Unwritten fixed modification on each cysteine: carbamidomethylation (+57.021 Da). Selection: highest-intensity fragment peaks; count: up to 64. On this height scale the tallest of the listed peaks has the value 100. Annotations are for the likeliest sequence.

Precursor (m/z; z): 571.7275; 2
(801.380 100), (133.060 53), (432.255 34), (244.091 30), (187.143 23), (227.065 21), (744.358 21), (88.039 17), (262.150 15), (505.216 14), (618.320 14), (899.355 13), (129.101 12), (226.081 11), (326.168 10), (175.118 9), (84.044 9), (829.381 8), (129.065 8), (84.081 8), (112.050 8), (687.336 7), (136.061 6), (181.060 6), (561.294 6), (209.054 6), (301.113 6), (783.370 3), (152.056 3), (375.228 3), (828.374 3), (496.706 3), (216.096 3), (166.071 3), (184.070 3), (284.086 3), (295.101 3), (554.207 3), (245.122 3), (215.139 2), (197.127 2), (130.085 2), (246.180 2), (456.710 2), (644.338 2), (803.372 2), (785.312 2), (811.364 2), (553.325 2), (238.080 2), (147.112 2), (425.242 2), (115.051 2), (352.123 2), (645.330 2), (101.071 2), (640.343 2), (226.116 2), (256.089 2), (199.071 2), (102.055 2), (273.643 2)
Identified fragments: 175.118 (y1), 262.150 (y2), 375.228 (y3), 432.255 (y4), 561.294 (y5), 618.320 (y6), 785.312 (y7), 899.355 (y9), 244.091 (b2), 301.113 (b3), 245.122 (y2-NH3), 687.336 (y7-H3PO4), 744.358 (y8-H3PO4), 801.380 (y9-H3PO4), 226.081 (b2-H2O), 227.065 (b2-NH3), 284.086 (b3-NH3), 88.039 (a1), 216.096 (a2), 115.051 (int(GG)), 84.044 (imm. E-H2O), 101.071 (imm. Q), 102.055 (imm. E)
Possible identities:
1) DQGGS(ph)GEGLSR: 99%
Modifications: phosphorylation on S5
Calculated monoisotopic mass: 1141.4401 Da
Share of listed intensity explained: 60%
Backbone bonds with an ion: 9 of 10
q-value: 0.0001
Protein match: Microtubule-associated protein 2 (Map2, P15146)
Residues: 33-43
Order not shown by the fragments: D1-Q2

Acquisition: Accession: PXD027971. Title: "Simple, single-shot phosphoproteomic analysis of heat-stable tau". Species listed for the study: Macaca mulatta and Rattus norvegicus. For digestion, trypsin was used. Analysis was carried out on Q Exactive.